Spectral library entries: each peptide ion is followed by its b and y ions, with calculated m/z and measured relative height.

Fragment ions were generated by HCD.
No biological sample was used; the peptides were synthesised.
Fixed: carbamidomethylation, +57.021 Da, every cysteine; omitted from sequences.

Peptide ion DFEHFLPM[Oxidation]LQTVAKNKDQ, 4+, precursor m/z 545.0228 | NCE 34
147.076  547 = y1
263.103  164 = b2
352.190  91 = y6 2+
390.198  133 = y3
443.708  145 = b7 2+
452.248  194 = y8 2+
463.578  921 = y12 3+
504.241  285 = y4
516.278  228 = y9 2+
529.204  733 = b4
572.820  352 = y10 2+
632.336  372 = y5
646.337  225 = y11 2+
676.273  999 = b5
694.864  635 = y12 2+
703.373  720 = y6
789.357  976 = b6
802.442  215 = y7
903.489  459 = y8
1144.632  113 = y10

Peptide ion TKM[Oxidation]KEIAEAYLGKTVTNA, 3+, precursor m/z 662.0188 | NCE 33
204.098  317 = y2
230.150  268 = b2
305.146  163 = y3
374.207  86 = b6 2+
377.185  101 = b3
404.214  32 = y4
409.726  180 = b7 2+
474.247  180 = b8 2+
505.280  97 = b4
509.766  441 = b9 2+
591.297  274 = b10 2+
619.325  57 = y12 2+
633.357  127 = y6
634.323  238 = b5
647.839  84 = b11 2+
690.378  999 = y7
740.397  92 = b13 2+
747.407  186 = b6
790.921  105 = b14 2+
803.462  530 = y8
818.444  126 = b7
840.455  99 = b15 2+
890.979  48 = b16 2+
947.487  166 = b8
966.525  192 = y9
1018.524  226 = b9
1037.563  100 = y10
1166.605  32 = y11
1181.587  131 = b10
1294.671  46 = b11

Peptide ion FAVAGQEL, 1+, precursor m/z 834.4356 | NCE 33
132.102  162 = y1
219.113  999 = b2
261.145  218 = y2
318.181  937 = b3
389.218  332 = b4
446.225  165 = y4
446.240  165 = b5
517.262  141 = y5
574.298  143 = b6
616.330  82 = y6
703.341  129 = b7

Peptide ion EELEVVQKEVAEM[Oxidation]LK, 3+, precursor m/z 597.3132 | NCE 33
147.113  249 = y1
259.092  491 = b2
260.197  234 = y2
304.160  17 = y5 2+
372.177  93 = b3
407.232  242 = y3
482.263  385 = y8 2+
501.219  57 = b4
536.275  378 = y4
546.292  190 = y9 2+
595.826  723 = y10 2+
600.288  23 = b5
607.312  999 = y5
645.360  771 = y11 2+
692.354  71 = b12 2+
699.356  20 = b6
706.380  629 = y6
709.882  619 = y12 2+
766.424  441 = y13 2+
830.945  50 = y14 2+
835.423  687 = y7
963.518  543 = y8
1091.577  215 = y9
1190.645  89 = y10

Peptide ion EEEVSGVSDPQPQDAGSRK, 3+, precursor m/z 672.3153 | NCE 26
147.113  3 = y1
259.092  82 = b2
259.656  4 = y5 2+
388.135  115 = b3
429.725  86 = y8 2+
447.267  10 = y4
487.203  32 = b4
518.305  36 = y5
542.281  410 = y10 2+
574.235  15 = b5
599.794  55 = y11 2+
631.257  13 = b6
633.331  12 = y6
643.310  295 = y12 2+
692.844  92 = y13 2+
721.355  450 = y14 2+
730.325  25 = b7
761.390  3 = y7
764.871  999 = y15 2+
814.405  215 = y16 2+
858.443  105 = y8
878.927  166 = y17 2+
932.384  10 = b9
943.448  8 = y18 2+
986.501  2 = y9
1083.554  63 = y10
1285.613  4 = y12

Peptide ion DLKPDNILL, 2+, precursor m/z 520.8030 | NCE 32
132.102  243 = y1
229.118  38 = b2
245.186  322 = y2
342.172  66 = b6 2+
357.213  41 = b3
358.270  8 = y3
569.293  98 = b5
683.336  934 = b6
796.420  999 = b7
812.488  54 = y7
909.504  78 = b8